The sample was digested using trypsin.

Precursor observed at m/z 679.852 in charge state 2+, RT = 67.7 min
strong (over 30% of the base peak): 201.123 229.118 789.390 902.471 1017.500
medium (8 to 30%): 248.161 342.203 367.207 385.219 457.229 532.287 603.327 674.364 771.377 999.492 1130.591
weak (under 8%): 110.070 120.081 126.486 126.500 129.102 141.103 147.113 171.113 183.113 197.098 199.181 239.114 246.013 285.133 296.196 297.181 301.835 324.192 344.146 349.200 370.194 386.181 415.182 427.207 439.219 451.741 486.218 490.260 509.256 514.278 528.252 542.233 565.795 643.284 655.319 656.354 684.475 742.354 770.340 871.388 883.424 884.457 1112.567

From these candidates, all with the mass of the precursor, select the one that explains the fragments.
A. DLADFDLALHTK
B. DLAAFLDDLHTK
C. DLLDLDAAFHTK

C fits best.

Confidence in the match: very strong, 99%
Assigned peaks: a2+ = 201.123, b2+ = 229.118, y9+ = 1017.500, y7+ = 789.390, y8+ = 902.471, y6+ = 674.364, y10+ = 1130.591, y3+ = 385.219, b4+ = 457.229, y4+ = 532.287, y9-H2O+ = 999.492, y5+ = 603.327, b3+ = 342.203, y3-H2O+ = 367.207, y2+ = 248.161, y7-H2O+ = 771.377, int(DLD) = 344.146, imm. H = 110.070, int(HT) = 239.114, y10-H2O+ = 1112.567, y6-H2O+ = 656.354, y10++ = 565.795, y8-H2O+ = 884.457, b4-H2O+ = 439.219, int(FH) = 285.133, y1+ = 147.113, y1-H2O+ = 129.102, int(DLDA) = 415.182, y8++ = 451.741, int(AAFH) = 427.207, y4-H2O+ = 514.278, imm. F = 120.081, y9++ = 509.256, b3-H2O+ = 324.192, int(FHT) = 386.181